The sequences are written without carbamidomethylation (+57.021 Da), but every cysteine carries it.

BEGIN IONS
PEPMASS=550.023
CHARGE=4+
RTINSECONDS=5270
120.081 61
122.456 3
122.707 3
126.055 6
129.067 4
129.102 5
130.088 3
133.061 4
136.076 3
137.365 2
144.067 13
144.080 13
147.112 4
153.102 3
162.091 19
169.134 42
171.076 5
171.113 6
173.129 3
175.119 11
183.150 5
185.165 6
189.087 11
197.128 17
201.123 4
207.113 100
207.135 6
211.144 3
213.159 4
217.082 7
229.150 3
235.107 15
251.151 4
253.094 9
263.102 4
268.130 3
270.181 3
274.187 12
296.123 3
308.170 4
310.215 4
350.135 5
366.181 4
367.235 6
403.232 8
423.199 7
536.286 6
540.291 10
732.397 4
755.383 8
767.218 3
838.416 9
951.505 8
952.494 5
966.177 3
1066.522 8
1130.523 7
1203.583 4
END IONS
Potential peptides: {"SFDTPVLGLHDLM(ox)SQHEVR": "confident"}
Mods: oxidation on M13 | Molecular formula: C95H149N27O31S | Calculated monoisotopic mass: 2196.0634 Da | Matched intensity: 74% | Backbone bonds with an ion: 9 of 18 | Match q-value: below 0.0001 | Protein: Cytochrome D ubiquinol oxidase subunit I (cydA, B4ESR3) | Organism: Proteus mirabilis | Measured neutral mass: 2196.063 Da | Residues whose order the peaks leave open: S1-F2, T4-L9, D11-M13, S14-Q15
Ion assignments:
  120.081 imm F
  169.134 int. PV-CO
  171.113 int. LG
  175.119 y1
  185.165 int. VL-CO
  189.087 int. DT-CO
  197.128 int. PV
  207.113 a2
  213.159 int. VL
  217.082 int. DT
  235.107 b2
  251.151 int. LH
  253.094 int. HD
  263.102 int. FD
  270.181 int. VLG
  274.187 y2
  308.170 int. GLH
  310.215 int. PVL
  350.135 b3
  367.235 int. PVLG
  403.232 y3
  423.199 y10^3
  540.291 y4
  755.383 y6
  838.416 y7-CH4SO
  951.505 y8-CH4SO
  1066.522 y9-CH4SO
  1130.523 y9
  1203.583 y10-CH4SO

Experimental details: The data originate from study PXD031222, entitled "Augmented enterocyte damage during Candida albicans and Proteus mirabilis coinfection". The study covers Candida albicans and Proteus mirabilis HI4320. Sample details: strain: HI4320; medium: KBM cell culture medium; treatment: none (unconditioned medium); time: 5 h. Protease: trypsin. Source instrument: Q Exactive HF.